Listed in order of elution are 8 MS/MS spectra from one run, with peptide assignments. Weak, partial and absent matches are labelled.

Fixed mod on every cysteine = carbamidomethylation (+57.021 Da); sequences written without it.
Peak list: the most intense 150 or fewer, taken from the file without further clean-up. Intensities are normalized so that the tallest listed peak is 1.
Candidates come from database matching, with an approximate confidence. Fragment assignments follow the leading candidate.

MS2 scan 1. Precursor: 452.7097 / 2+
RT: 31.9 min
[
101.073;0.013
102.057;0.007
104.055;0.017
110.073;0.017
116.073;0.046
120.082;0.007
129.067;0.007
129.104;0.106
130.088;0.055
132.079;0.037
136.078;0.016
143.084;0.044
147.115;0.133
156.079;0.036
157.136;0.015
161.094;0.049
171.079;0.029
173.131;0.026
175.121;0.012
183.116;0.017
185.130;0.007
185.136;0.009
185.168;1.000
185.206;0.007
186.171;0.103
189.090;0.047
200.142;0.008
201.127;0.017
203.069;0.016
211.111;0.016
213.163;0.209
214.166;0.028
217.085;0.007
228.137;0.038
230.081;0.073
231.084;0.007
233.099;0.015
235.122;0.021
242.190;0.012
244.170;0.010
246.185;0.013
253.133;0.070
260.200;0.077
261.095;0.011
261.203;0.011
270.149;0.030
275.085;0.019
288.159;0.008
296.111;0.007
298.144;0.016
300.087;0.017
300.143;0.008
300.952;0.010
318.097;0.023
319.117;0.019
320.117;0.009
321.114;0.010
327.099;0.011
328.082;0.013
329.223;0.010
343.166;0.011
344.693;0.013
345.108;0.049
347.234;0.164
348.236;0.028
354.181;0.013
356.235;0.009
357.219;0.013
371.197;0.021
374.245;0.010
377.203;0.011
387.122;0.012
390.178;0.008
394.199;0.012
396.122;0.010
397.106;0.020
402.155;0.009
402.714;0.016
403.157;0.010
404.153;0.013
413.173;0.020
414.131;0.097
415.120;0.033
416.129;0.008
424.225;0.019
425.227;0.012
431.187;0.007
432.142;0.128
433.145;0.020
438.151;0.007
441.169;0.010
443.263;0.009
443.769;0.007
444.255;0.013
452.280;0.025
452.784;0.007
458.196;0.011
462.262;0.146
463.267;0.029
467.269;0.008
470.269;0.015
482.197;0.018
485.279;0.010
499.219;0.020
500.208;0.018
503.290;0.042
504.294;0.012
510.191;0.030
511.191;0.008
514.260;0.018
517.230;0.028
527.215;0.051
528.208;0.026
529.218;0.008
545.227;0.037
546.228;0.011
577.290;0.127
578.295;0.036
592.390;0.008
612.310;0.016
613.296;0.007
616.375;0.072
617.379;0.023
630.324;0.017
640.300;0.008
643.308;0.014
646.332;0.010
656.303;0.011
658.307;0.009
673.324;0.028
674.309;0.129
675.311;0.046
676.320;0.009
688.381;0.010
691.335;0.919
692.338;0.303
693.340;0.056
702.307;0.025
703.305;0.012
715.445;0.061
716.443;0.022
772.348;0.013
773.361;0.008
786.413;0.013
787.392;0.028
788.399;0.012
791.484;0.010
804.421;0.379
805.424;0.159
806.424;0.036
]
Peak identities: none made
Rank 1: unidentified

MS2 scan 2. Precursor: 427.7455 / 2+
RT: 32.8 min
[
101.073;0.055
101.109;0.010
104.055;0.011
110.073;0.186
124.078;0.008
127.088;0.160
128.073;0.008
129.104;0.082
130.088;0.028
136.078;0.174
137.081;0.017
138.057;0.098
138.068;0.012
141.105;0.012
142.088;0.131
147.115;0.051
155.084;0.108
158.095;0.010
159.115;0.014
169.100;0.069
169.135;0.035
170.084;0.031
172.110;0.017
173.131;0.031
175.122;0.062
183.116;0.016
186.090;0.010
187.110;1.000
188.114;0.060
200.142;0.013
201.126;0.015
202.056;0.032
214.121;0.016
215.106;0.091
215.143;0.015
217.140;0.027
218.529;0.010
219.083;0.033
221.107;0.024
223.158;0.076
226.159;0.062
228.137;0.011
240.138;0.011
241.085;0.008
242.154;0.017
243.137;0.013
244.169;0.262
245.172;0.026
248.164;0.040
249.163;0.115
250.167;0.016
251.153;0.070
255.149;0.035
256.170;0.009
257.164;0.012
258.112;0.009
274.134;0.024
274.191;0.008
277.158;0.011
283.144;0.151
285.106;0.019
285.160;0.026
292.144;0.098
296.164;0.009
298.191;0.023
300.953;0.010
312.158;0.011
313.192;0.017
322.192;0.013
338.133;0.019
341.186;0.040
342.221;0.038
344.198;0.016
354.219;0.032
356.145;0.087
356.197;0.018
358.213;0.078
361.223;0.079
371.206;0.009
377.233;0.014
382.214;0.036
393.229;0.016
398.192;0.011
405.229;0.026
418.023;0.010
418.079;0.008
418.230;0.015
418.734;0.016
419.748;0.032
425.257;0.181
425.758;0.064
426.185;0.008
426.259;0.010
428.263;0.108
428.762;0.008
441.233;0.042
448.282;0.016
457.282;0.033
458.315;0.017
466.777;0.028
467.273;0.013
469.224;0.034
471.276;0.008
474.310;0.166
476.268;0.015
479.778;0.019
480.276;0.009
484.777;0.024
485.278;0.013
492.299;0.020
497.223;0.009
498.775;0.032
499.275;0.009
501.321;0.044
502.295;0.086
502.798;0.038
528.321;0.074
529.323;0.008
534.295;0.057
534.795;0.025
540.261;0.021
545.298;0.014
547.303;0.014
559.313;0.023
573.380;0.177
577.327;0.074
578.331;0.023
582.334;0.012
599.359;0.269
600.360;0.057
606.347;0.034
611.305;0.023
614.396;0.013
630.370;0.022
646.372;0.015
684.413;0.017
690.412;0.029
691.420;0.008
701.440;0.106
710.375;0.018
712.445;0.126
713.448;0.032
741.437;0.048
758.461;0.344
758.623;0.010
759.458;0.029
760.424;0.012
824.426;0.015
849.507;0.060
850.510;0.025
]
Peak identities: y1 +K at 147.115, y2 +T at 248.164, y4 +SI at 448.282, y5 +E at 577.327, y6 +I at 690.412, b2 +YI at 277.158, y1-H2O at 129.104, y1-NH3 at 130.088, y5-H2O at 559.313, a2 at 249.163, immonium K at 101.109, immonium Y at 136.078, immonium Y iso1 at 137.081, a2 iso1 at 250.167, y5 iso1 at 578.331, y6 iso1 at 691.420
Rank 1: YIESITK isolated at M+1
Reliability: strong
Also possible: none found

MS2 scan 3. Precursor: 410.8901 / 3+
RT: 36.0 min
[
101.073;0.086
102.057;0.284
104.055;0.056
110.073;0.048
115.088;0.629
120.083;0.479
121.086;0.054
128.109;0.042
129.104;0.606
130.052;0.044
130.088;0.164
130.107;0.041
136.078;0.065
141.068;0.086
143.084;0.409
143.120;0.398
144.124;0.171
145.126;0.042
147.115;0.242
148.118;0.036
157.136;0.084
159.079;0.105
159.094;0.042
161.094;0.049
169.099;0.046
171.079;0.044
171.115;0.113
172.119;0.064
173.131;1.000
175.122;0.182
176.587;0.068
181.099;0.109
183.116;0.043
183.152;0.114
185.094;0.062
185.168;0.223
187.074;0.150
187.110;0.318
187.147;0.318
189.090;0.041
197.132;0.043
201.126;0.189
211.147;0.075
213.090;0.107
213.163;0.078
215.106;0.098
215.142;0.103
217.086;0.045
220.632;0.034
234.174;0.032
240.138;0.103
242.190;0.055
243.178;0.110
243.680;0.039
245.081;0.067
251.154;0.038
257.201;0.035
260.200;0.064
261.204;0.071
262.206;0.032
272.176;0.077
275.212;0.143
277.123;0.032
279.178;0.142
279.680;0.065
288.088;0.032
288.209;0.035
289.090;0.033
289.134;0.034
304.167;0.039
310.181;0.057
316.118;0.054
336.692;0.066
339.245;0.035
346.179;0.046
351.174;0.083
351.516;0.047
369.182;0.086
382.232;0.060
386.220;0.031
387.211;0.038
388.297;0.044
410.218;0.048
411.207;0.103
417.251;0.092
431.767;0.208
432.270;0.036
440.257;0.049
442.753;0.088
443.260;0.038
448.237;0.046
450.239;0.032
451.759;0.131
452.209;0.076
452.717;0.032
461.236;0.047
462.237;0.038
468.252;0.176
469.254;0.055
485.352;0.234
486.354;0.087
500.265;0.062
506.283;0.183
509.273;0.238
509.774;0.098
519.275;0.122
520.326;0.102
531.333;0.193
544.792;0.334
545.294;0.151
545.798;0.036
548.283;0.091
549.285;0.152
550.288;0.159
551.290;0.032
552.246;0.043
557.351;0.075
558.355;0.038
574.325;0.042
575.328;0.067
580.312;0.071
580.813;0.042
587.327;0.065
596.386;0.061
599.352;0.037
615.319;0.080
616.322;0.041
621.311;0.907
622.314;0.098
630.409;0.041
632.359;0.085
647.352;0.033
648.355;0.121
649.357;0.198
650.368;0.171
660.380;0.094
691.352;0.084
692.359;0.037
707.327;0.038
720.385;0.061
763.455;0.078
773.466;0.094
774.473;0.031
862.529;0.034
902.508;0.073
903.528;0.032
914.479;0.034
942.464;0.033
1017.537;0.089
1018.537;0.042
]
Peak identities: none made
Rank 1: no reliable match

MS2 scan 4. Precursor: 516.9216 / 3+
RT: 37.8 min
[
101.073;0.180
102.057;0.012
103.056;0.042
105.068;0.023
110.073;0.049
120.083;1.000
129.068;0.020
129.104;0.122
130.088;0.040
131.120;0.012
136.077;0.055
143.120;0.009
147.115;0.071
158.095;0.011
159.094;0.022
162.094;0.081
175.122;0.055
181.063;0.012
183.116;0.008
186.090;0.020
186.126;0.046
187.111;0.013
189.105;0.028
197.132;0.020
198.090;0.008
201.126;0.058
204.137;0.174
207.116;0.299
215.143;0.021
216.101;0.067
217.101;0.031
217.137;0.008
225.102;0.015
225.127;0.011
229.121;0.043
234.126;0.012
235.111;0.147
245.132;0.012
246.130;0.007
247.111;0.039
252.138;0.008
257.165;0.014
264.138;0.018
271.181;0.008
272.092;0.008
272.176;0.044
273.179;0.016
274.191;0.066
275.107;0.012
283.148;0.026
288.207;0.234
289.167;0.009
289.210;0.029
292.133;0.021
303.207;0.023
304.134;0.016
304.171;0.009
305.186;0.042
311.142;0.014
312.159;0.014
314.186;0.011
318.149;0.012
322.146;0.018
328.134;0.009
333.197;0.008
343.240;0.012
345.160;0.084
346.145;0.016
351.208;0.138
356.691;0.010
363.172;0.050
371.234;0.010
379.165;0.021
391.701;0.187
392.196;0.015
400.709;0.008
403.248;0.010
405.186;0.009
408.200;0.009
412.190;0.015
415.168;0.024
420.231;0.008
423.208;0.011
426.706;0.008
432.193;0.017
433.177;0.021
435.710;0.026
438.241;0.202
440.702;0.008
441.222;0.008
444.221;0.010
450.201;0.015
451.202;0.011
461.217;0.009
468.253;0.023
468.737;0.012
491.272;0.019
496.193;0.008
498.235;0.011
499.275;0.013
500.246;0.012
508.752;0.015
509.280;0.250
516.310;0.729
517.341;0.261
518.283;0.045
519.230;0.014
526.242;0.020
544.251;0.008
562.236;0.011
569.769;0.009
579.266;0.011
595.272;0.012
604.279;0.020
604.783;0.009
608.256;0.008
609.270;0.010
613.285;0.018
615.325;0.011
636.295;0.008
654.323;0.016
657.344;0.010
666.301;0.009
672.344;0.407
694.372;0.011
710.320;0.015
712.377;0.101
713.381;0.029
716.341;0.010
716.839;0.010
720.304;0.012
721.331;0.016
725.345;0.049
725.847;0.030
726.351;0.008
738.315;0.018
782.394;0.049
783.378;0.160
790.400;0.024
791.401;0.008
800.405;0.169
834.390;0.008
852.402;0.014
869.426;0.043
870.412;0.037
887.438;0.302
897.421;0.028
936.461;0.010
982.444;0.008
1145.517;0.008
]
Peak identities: y1 +K at 147.115, y2 +G at 204.137, y3 +T at 305.186, y4 +Y at 468.253, y5 +F at 615.325, y6 +P at 712.377, y6^2 at 356.691, y8 +SH at 936.461, y8^2 at 468.737, y11^2 +SSD[Dehydrated] at 604.279, y13^2 +EI at 725.345, b2 +VE at 229.121, b6 at 613.285, y1-H2O at 129.104, y1-NH3 at 130.088, y2-H2O at 186.126, y2-NH3 at 187.111, y6-H2O at 694.372, y13-H2O^2 at 716.341, y13-NH3^2 at 716.839, a2 at 201.126, internal SSD[Dehydrated] at 272.092, internal YTG-H2O at 304.134, internal YTG at 322.146, internal PFY at 408.200, internal FYT at 412.190, immonium E at 102.057, immonium H at 110.073, immonium F at 120.083, immonium Y at 136.077, y11^2 iso1 at 604.783, y6 iso1 at 713.381, y13^2 iso1 at 725.847, y13^2 iso2 at 726.351
Rank 1: VEISSD[Dehydrated]SHPFYTGK
Reliability: very weak
Also possible: VEIS[Dehydrated]SDSHPFYTGK, very weak; VEISS[Dehydrated]DSHPFYTGK, very weak

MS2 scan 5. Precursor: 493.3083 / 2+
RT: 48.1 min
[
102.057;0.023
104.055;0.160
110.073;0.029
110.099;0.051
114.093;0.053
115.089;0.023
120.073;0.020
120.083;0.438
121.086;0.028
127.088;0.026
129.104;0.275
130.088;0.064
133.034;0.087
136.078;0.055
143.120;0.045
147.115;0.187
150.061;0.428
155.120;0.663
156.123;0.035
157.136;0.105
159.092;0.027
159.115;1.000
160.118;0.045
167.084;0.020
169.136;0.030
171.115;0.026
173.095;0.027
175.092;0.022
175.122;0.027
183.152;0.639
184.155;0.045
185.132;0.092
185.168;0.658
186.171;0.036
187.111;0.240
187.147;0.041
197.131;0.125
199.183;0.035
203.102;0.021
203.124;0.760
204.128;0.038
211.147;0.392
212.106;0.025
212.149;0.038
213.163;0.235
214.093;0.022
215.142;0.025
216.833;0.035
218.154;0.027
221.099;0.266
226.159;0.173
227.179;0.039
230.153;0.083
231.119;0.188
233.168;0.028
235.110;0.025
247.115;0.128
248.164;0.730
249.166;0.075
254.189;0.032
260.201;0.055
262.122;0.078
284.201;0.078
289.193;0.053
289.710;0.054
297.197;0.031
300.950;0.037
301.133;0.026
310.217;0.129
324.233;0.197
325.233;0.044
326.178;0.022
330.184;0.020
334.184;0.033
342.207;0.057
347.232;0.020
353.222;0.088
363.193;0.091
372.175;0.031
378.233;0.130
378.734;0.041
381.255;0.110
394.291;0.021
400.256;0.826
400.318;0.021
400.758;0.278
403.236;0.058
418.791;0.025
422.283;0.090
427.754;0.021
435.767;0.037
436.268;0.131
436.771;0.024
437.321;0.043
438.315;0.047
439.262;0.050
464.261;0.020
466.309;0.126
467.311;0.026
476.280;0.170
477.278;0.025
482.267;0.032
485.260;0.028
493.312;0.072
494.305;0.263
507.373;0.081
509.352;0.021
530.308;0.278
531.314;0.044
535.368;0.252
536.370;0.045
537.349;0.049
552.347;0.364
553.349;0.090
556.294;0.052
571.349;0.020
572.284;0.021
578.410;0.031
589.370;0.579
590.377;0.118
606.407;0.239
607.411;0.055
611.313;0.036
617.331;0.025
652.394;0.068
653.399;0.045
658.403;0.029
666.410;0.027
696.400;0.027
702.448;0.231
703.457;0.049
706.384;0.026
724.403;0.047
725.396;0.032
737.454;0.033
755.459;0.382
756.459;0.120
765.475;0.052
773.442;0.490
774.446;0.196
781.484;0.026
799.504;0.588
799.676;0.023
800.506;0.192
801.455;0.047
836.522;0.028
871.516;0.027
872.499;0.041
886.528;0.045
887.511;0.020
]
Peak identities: y1 +K at 147.115, y2 +T at 248.164, y3 +D at 363.193, y4 +L at 476.280, y5 +L at 589.370, y6 +I at 702.448, y7 +P at 799.504, y7^2 at 400.256, b2 +SV at 187.111, y1-H2O at 129.104, y1-NH3 at 130.088, y2-H2O at 230.153, y5-H2O at 571.349, a2 at 159.115, internal VPI at 310.217, internal PIL at 324.233, internal LLD at 342.207, internal PILL at 437.321, internal PILLD at 552.347, internal PILLDT at 653.399, a2 iso1 at 160.118, y2 iso1 at 249.166, internal PIL iso1 at 325.233, y7^2 iso1 at 400.758, internal PILLD iso1 at 553.349, y5 iso1 at 590.377, y6 iso1 at 703.457, y7 iso1 at 800.506
Rank 1: SVPILLDTK
Reliability: strong
Also possible: none found

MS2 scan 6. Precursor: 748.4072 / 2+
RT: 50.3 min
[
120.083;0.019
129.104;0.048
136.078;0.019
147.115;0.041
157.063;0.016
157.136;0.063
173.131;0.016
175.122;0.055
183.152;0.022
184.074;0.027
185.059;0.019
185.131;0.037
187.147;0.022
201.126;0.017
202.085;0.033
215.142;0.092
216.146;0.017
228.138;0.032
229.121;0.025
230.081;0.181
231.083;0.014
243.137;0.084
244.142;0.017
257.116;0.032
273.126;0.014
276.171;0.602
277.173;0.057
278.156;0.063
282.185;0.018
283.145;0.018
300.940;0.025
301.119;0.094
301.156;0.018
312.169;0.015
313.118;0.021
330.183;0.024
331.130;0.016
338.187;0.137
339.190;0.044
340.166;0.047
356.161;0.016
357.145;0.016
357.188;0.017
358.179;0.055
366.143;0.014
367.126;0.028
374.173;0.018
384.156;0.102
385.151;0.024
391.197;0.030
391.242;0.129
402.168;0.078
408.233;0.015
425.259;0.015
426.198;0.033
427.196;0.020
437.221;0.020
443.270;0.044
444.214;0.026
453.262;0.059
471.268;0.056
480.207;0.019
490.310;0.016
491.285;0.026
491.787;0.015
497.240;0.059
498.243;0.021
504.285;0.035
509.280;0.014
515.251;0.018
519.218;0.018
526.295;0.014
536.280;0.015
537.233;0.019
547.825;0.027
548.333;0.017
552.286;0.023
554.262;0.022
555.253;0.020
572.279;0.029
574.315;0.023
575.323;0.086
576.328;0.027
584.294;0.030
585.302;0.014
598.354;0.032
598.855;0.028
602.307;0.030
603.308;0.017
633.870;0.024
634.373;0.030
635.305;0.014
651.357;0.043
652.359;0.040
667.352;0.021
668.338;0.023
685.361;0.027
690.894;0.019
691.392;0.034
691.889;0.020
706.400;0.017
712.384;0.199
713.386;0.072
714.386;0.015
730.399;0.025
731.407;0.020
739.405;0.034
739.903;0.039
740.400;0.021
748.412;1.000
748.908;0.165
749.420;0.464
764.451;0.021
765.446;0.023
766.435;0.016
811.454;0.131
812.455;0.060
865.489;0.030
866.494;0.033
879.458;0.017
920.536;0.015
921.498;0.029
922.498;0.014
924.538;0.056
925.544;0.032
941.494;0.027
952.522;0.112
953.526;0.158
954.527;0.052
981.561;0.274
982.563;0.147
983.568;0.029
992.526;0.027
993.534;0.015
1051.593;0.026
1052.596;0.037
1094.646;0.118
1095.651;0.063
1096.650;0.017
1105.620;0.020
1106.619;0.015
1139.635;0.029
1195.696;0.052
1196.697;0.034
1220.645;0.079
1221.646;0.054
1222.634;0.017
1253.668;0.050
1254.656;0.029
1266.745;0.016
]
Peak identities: y1 +R at 175.122, y2 +T at 276.171, y3 +D at 391.197, y4 +I at 504.285, y5 +A at 575.323, y6 +H at 712.384, y7 +V at 811.454, y8 +L at 924.538, y9 +G at 981.561, y9^2 at 491.285, y10 +L at 1094.646, y10^2 at 547.825, y11 +T at 1195.696, y11^2 at 598.354, y12 +A at 1266.745, y12^2 at 633.870, y13^2 +N at 690.894, b2 +N[Deamidated]N at 230.081, b3 +A at 301.119, b4 +T at 402.168, b5 +L at 515.251, b6 +G at 572.279, b7 +L at 685.361, b9 +VH at 921.498, b10 +A at 992.526, b11 +I at 1105.620, b12 +D at 1220.645, y3-NH3 at 374.173, b4-H2O at 384.156, b5-H2O at 497.240, b6-H2O at 554.262, b6-NH3 at 555.253, b7-H2O at 667.352, b7-NH3 at 668.338, b12-NH3^2 at 602.307, a2 at 202.085, a3 at 273.126, prec-H2O^2 at 739.405, prec^2 at 748.412, internal AI-CO at 157.136, internal AI at 185.131, internal TL-CO at 187.147, internal ID-CO at 201.126, internal TL at 215.142, internal ID at 229.121, internal HAID at 437.221, internal TL iso1 at 216.146, b2 iso1 at 231.083, y2 iso1 at 277.173, y9^2 iso1 at 491.787, b5-H2O iso1 at 498.243, y5 iso1 at 576.328, y11^2 iso1 at 598.855, y12^2 iso1 at 634.373, y6 iso1 at 713.386, y6 iso2 at 714.386, prec-H2O^2 iso1 at 739.903, prec-H2O^2 iso2 at 740.400, prec^2 iso1 at 748.908, y7 iso1 at 812.455, b9 iso1 at 922.498, y8 iso1 at 925.544, y9 iso1 at 982.563, y9 iso2 at 983.568, b10 iso1 at 993.534, y10 iso1 at 1095.651, y10 iso2 at 1096.650, b11 iso1 at 1106.619, y11 iso1 at 1196.697, b12 iso1 at 1221.646
Rank 1: N[Deamidated]NATLGLVHAIDTR
Reliability: strong
Also possible: NN[Deamidated]ATLGLVHAIDTR, very weak

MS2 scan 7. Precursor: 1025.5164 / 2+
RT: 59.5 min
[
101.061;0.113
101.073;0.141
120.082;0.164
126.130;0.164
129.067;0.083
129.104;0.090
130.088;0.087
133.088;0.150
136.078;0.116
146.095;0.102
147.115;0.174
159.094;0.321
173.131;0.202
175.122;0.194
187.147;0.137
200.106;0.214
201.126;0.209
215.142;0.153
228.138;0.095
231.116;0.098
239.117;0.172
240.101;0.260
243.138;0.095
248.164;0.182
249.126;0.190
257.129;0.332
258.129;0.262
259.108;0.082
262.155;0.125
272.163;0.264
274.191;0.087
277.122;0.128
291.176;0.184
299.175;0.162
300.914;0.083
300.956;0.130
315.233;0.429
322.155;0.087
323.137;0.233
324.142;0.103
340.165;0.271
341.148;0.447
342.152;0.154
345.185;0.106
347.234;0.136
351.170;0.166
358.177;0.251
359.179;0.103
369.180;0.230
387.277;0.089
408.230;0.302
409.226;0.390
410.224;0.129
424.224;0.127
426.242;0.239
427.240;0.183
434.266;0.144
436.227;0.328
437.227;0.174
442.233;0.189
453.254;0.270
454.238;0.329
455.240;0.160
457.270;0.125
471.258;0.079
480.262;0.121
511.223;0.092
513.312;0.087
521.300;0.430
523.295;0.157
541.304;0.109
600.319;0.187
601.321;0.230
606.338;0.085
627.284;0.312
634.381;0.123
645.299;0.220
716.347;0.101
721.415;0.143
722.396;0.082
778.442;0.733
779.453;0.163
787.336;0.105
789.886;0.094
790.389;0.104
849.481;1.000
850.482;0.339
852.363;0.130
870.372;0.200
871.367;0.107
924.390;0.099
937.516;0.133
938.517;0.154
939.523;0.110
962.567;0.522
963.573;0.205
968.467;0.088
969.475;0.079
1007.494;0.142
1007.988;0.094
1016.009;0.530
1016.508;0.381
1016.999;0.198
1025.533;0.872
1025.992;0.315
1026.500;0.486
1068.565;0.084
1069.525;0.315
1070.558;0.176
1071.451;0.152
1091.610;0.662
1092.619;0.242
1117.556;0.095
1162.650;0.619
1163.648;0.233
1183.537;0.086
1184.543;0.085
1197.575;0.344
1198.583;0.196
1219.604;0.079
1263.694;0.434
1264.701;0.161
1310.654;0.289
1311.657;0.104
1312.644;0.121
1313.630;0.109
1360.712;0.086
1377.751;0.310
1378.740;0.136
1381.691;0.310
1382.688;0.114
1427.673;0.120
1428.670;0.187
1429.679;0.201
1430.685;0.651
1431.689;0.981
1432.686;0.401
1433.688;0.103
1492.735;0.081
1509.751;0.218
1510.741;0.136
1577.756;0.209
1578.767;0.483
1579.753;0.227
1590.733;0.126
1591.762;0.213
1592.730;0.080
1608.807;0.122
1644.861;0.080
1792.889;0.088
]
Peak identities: y1 +K at 147.115, y3 +SL at 347.234, y4 +S at 434.266, y5 +S at 521.300, y6 +I at 634.381, y7 +S at 721.415, y8 +G at 778.442, y9 +A at 849.481, y10 +I at 962.567, y11 +E at 1091.610, y12 +A at 1162.650, y13 +T at 1263.694, y14 +N at 1377.751, y17 +N[Ammonia-loss]GL at 1644.861, b2 +EF at 277.122, b7 at 787.336, y1-H2O at 129.104, y1-NH3 at 130.088, y14-NH3 at 1360.712, b8-H2O at 870.372, b10-NH3 at 1071.451, b11-H2O at 1183.537, a2 at 249.126, immonium F at 120.082, y8 iso1 at 779.453, y9 iso1 at 850.482, y10 iso1 at 963.573, y11 iso1 at 1092.619, y12 iso1 at 1163.648, b11-H2O iso1 at 1184.543, y13 iso1 at 1264.701
Rank 1: EFEN[Ammonia-loss]GLNTAEIAGSISSSLK
Reliability: moderate
Also possible: none found

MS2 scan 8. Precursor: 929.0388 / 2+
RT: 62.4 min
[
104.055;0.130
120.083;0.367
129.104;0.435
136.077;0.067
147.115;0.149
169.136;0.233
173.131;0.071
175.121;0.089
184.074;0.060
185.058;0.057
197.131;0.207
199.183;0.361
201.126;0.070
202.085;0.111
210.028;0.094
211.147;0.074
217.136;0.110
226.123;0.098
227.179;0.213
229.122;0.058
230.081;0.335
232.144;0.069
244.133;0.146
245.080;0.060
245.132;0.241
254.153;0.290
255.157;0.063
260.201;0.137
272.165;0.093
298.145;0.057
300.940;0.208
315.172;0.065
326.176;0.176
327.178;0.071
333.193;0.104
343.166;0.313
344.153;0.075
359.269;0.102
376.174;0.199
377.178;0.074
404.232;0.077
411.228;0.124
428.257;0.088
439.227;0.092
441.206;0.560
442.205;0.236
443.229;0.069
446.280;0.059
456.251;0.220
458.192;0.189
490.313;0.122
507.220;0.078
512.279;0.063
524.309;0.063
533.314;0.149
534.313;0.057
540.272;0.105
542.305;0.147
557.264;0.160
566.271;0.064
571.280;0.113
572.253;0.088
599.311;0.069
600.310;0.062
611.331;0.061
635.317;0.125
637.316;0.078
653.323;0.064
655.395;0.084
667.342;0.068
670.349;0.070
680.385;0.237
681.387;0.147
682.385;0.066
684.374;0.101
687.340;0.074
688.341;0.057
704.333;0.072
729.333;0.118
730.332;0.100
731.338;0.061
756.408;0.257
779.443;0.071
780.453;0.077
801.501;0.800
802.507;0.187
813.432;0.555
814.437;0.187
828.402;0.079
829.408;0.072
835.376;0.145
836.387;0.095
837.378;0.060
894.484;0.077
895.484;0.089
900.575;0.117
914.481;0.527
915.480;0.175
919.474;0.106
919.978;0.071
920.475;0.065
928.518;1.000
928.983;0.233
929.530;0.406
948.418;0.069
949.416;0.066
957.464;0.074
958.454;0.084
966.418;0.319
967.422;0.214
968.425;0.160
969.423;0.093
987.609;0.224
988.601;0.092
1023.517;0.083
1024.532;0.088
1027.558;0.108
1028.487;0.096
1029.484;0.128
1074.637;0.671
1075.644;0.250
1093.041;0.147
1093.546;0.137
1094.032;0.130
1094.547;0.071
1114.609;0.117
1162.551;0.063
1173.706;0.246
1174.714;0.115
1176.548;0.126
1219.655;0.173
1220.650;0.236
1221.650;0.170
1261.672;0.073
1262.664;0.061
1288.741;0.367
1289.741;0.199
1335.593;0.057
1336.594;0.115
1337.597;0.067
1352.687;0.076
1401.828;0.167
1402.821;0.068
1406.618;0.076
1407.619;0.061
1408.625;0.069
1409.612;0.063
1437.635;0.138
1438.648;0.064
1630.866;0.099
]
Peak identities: y1 +K at 147.115, y2 +I at 260.201, y3 +V at 359.269, y4 +M at 490.313, y7 +PTL at 801.501, y8 +V at 900.575, y9 +S at 987.609, y10 +S at 1074.637, y11 +V at 1173.706, y12 +D at 1288.741, y13 +L at 1401.828, b2 +LL at 227.179, b4 +N[Deamidated]N at 456.251, y1-H2O at 129.104, b4-NH3 at 439.227, b6-NH3 at 667.342, a2 at 199.183, a4 at 428.257, internal LN[Deamidated]N at 343.166, internal N[Deamidated]NLD at 458.192, internal PTLMV at 542.305, internal PTLMVI at 655.395, immonium M at 104.055, y7 iso1 at 802.507, y10 iso1 at 1075.644, y11 iso1 at 1174.714, y12 iso1 at 1289.741, y13 iso1 at 1402.821
Rank 1: LLN[Deamidated]NLDVSSVPTLMVIK
Reliability: weak
Also possible: LLNN[Deamidated]LDVSSVPTLMVIK, weak

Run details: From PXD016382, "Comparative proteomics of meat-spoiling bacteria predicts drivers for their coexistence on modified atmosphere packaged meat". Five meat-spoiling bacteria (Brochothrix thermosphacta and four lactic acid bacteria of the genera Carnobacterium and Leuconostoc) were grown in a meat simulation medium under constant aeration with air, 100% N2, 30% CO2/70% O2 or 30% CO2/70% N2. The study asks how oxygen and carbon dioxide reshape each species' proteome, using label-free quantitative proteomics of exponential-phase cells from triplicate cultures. Digestion protease: trypsin. For these measurements the instrument was Q Exactive HF-X and fragmentation was done by HCD.